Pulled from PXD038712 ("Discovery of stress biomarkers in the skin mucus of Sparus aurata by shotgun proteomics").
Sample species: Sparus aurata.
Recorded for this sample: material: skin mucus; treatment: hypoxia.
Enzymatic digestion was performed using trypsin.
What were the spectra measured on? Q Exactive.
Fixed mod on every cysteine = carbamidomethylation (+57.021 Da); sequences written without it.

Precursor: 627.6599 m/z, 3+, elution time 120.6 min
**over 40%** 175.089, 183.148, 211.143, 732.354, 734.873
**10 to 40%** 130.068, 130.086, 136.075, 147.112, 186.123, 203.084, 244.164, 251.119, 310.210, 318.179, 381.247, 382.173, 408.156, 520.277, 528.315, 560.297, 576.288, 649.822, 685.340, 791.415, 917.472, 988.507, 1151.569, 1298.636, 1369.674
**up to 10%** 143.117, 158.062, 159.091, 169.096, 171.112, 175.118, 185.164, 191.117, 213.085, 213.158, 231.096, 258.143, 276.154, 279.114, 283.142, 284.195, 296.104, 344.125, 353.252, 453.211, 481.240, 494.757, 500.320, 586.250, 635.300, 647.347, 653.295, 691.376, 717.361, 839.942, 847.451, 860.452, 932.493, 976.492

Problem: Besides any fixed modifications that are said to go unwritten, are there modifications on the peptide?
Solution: None to report.

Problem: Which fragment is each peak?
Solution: 183.148 is int PI-CO; 732.354 is y6; 211.143 is int PI; 734.873 is y13 2+; 175.089 is a2; 988.507 is y9; 917.472 is y8; 136.075 is Y immonium; 685.340 is y12 2+; 130.068 is y2-NH3 2+; 1151.569 is y10; 310.210 is int PIV; 381.247 is int APIV; 147.112 is y1; 203.084 is b2; 649.822 is y11 2+; 560.297 is y15 3+; 186.123 is int GK; 130.086 is y1-NH3; 520.277 is y4; 1298.636 is y11; 1369.674 is y12; 318.179 is int VAF; 576.288 is y10 2+; 791.415 is y14 2+; 382.173 is int AFY; 528.315 is int PIVAF; 258.143 is y2-H2O; 276.154 is y2; 344.125 is int PDM; 635.300 is y5; 171.112 is int VA; 213.158 is int IV; 143.117 is int VA-CO; 839.942 is y15 2+; 185.164 is int IV-CO; 586.250 is int PDMLE; 169.096 is int AP; 691.376 is int PIVAFY; 284.195 is int IVA; 213.085 is int PD; 453.211 is int AFYA; 860.452 is y7; 494.757 is y9 2+; 481.240 is int VAFY

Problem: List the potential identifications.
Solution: MAPIVAFYAGKPDMLEK
Reliability: confident